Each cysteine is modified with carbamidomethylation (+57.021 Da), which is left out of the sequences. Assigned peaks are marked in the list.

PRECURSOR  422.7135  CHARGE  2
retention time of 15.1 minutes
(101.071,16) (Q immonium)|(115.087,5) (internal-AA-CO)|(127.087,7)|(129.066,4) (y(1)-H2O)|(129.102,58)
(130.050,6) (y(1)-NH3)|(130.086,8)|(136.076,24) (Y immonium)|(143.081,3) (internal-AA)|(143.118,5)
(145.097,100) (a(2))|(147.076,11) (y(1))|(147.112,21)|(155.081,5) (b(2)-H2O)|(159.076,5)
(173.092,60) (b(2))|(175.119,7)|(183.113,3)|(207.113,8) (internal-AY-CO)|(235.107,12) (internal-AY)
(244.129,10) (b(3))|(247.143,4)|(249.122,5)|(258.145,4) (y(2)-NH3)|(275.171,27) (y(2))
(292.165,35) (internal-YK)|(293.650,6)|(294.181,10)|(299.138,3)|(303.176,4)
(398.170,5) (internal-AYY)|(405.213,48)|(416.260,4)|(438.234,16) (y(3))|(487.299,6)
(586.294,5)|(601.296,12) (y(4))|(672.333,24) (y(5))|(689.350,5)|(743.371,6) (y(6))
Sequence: TAAYYKQ
Posterior probability: 99%
Mods: none | Theoretical neutral mass: 843.4127 Da | Mass error: -0.3 ppm | Share of listed intensity explained: 65% | Bond coverage: 6 of 6 | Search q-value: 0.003 | Precursor neutral mass: 843.412 Da | Peptide ends: one end was not made by the enzyme | Order not shown by the fragments: none

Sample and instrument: Sample: Marchantia polymorpha. Sample conditions: run type: fraction series; material: thallus with rhizoids; pooled conditions: Tak-1, Tak-2, Mpfer-1, Mpmri-1; extract: strong cation exchange fractionation; fraction: SCX fraction 5. Proteins were cut into peptides with trypsin. Precursors were fragmented using HCD; instrument: Q Exactive Plus.